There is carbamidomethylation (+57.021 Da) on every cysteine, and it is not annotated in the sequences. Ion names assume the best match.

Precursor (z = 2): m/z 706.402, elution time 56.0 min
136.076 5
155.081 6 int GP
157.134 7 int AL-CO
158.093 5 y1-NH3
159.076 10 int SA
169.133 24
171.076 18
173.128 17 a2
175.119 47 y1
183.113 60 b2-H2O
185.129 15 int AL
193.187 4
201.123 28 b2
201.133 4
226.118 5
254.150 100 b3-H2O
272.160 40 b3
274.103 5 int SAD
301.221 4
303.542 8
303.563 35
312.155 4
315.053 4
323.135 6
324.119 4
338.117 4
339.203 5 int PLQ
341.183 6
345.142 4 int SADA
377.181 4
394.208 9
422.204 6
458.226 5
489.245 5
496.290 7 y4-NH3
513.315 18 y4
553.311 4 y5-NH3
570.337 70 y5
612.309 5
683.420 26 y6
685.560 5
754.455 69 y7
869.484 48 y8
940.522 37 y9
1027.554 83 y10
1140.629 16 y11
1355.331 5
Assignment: LSALSADALGPLQR
Estimated confidence: very high
Mods: none; Molecular formula: C61H106N18O20; Matched intensity: 80%; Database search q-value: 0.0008; From protein: Insulin-like growth factor-binding protein complex acid labile subunit (IGFALS, A0A3Q2LBE4); Location: 708-721; Protein's organism: Equus caballus; Measured neutral mass: 1410.789 Da; Order not shown by the fragments: L1-S2, P11-Q13

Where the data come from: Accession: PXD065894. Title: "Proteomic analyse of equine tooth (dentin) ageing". The sample originates from Equus caballus. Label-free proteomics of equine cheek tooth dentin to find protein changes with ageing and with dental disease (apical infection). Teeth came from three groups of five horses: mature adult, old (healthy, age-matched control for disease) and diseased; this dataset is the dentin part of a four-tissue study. Digest: trypsin. Data were collected on Q Exactive HF.